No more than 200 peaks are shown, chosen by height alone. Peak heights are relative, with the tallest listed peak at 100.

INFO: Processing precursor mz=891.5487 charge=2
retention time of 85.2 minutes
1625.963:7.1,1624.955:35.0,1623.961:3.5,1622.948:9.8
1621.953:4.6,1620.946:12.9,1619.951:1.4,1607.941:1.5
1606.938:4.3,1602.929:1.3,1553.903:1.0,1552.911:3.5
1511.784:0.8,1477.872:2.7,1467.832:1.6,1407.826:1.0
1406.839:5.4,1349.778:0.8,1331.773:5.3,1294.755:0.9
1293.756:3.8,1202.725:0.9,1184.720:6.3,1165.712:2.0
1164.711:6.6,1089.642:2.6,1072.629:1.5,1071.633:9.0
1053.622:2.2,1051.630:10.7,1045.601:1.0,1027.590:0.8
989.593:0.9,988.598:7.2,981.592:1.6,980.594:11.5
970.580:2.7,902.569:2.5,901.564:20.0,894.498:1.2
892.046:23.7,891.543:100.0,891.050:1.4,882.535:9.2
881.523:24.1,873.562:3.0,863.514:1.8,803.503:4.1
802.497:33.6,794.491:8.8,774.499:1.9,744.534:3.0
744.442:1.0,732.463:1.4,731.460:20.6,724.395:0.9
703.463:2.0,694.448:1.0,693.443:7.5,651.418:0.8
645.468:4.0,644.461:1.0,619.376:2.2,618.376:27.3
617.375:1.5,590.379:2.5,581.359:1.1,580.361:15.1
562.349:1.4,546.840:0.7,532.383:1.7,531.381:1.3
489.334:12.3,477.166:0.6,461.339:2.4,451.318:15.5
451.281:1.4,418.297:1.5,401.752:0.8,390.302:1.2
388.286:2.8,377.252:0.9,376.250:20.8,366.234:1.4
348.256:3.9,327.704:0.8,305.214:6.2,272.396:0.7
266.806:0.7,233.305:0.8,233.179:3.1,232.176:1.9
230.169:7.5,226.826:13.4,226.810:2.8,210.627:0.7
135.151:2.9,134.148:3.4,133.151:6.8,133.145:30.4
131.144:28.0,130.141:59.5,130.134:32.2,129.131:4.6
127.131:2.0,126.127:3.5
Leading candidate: (tmtpro)-ALELAVSTIEK(tmtpro) (99%)
PTMs: a TMTpro tag on the N-terminus and a TMTpro tag on K11 | Formula: C68[13C]14H142N14[15N]4O24 | Monoisotopic mass: 1781.0795 Da | Intensity explained: 78% | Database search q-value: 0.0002 | Source protein: Protein RecA (recA, P62212) | Precursor neutral mass: 1781.083 Da | Order taken from the database: none
Explained peaks: 451.32 -> y1 +K(tmtpro); 580.36 -> y2 +E; 693.44 -> y3 +I; 794.49 -> y4 +T; 881.52 -> y5 +S; 980.59 -> y6 +V; 1051.63 -> y7 +A; 1164.71 -> y8 +L; 1293.76 -> y9 +E; 1406.84 -> y10 +L; 376.25 -> b1 +(tmtpro)-A; 489.33 -> b2 +L; 618.38 -> b3 +E; 731.46 -> b4 +L; 802.50 -> b5 +A; 901.56 -> b6 +V; 988.60 -> b7 +S; 1089.64 -> b8 +T; 1202.73 -> b9 +I; 1331.77 -> b10 +E; 562.35 -> y2-H2O; 863.51 -> y5-H2O; 970.58 -> b7-H2O; 1071.63 -> b8-H2O; 1184.72 -> b9-H2O; 348.26 -> a1; 461.34 -> a2; 590.38 -> a3; 703.46 -> a4; 774.50 -> a5; 891.54 -> precursor(2+); 305.21 -> whole tag; 126.13 -> tag reporter; 127.13 -> tag reporter; 129.13 -> tag reporter; 130.13 -> tag reporter; 130.14 -> tag reporter; 131.14 -> tag reporter; 133.15 -> tag reporter; 133.15 -> tag reporter; 134.15 -> tag reporter; 135.15 -> tag reporter; 377.25 -> b1+i; 581.36 -> y2+i; 619.38 -> b3+i; 694.45 -> y3+i; 732.46 -> b4+i; 803.50 -> b5+i; 892.05 -> precursor(2+)+i; 902.57 -> b6+i; 981.59 -> y6+i; 989.59 -> b7+i; 1072.63 -> b8-H2O+i; 1165.71 -> y8+i; 1294.76 -> y9+i

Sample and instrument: The sample was taken from Bdellovibrio bacteriovorus HD100. Sample details: strain: HD100 and K-12 MG1655; material: cell pellet; genotype: wild type; medium: Ca/HEPES buffer. The digest was prepared with trypsin. Mass spectrometer used: Orbitrap Fusion Lumos.